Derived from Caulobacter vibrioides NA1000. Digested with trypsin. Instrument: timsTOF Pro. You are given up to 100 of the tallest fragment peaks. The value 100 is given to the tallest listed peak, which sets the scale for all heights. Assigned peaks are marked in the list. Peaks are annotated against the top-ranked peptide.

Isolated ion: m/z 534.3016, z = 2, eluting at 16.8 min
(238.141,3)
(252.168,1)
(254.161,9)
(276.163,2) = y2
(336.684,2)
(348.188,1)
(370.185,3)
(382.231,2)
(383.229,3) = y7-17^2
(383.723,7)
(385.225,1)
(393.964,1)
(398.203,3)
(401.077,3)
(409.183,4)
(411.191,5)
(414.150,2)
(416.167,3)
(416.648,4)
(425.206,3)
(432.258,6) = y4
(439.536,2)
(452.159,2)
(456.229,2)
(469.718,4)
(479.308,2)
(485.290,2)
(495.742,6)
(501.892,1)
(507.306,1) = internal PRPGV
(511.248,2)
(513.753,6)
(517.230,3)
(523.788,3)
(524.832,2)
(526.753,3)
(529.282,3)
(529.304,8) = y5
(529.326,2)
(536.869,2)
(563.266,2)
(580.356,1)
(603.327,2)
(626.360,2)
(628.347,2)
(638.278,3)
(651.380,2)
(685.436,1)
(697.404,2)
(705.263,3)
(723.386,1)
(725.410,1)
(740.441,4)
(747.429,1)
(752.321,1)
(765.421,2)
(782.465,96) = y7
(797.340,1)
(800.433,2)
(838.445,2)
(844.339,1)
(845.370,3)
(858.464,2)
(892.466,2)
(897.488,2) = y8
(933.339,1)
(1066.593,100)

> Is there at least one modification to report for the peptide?
No modification to report.

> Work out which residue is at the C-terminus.
That is arginine (R).

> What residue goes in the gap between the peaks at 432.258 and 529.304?
With a residue mass of 97.053, proline (P) matches the gap of 97.046.

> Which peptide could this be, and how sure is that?
IGDPRPGVTR - 98%

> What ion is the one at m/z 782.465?
That's y7 at m/z 782.465, in other words the last 7 residues (PRPGVTR), charge 1+.